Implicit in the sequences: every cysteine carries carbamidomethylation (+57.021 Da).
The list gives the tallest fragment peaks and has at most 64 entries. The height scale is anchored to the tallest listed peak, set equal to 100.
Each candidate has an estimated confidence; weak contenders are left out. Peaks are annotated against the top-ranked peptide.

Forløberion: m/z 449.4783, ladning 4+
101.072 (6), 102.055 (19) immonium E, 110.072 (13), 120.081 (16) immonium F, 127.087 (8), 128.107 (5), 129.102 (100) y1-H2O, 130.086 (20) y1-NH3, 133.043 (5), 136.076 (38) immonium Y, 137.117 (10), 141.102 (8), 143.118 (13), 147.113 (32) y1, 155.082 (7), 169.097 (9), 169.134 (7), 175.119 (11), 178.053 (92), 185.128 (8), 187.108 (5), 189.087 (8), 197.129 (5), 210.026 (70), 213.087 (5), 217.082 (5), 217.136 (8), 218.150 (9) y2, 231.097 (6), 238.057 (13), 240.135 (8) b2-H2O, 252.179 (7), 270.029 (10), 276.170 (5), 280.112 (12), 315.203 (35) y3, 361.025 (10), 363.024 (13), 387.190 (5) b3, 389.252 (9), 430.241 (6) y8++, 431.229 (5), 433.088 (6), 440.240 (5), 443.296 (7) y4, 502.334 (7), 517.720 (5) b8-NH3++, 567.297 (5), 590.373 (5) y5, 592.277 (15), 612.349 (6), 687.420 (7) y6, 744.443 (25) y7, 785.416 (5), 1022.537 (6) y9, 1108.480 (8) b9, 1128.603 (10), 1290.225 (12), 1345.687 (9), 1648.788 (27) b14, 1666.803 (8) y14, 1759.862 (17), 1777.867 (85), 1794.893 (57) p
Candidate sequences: {"KEEKEEYDGPFKPAK": "firm, 99%"}
Chemical formula: C81H123N19O27
Precursor error: +0.3 ppm
Bonds covered: 11 of 14
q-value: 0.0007
Source protein: Nuclear pore complex protein Nup153 (NUP153, A0A8V0YGY2)
Measured neutral mass: 1793.884 Da

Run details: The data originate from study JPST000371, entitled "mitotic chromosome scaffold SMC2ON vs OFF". Organism(s): Gallus gallus. Recorded for this sample: material: mitotic chromosome scaffold; silac mix: SMC2 on versus SMC2 off. Peptides were generated by digestion with trypsin. Acquisition was done on LTQ Orbitrap Velos.